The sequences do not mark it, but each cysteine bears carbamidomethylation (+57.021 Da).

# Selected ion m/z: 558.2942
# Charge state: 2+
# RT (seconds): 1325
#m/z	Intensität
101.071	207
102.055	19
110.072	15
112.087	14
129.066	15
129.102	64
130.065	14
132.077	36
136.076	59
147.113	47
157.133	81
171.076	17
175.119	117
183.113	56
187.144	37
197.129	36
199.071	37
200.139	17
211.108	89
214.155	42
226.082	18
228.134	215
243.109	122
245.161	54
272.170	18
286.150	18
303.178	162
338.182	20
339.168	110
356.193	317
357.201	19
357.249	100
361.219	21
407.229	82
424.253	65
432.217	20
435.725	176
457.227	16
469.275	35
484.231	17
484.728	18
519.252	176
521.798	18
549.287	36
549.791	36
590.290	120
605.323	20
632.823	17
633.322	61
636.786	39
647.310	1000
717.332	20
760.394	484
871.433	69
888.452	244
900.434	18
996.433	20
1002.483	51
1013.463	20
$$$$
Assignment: LNQLGASEQR
Reliability: confident, 99%
Monoisotopic mass: 1114.5731 Da
Precursor error: +0.7 ppm
Share of listed intensity explained: 75%
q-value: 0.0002
From protein: Microtubule-binding protein, putative (BN1205_001850, B6KHK8)
Position in protein: 311-320
Precursor neutral mass: 1114.574 Da
Identified fragments:
| m/z | ion |
|---|---|
| 101.071 | imm. Q |
| 102.055 | imm. E |
| 112.087 | imm. R-NH3 |
| 129.066 | int(GA) |
| 175.119 | y1+ |
| 200.139 | a2+ |
| 211.108 | b2-NH3+ |
| 228.134 | b2+ |
| 243.109 | int(NQ) |
| 286.150 | y2-NH3+ |
| 303.178 | y2+ |
| 338.182 | b3-H2O+ |
| 339.168 | b3-NH3+ |
| 356.193 | b3+ |
| 432.217 | y3+ |
| 435.725 | y8-H2O++ |
| 469.275 | b4+ |
| 519.252 | y4+ |
| 549.287 | prec-H2O++ |
| 549.791 | prec-H2O++ 13C |
| 590.290 | y5+ |
| 647.310 | y6+ |
| 760.394 | y7+ |
| 871.433 | y8-NH3+ |
| 888.452 | y8+ |

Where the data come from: Derived from Toxoplasma gondii RH. Recorded for this sample: strain: RH Δku80 TATi; material: tachyzoites; treatment: biotin; dose: 150 µM; time: 24 h; medium: ED1 medium in human foreskin fibroblasts; extract: streptavidin pulldown. Peptides were generated by digestion with trypsin. Recorded on Q Exactive.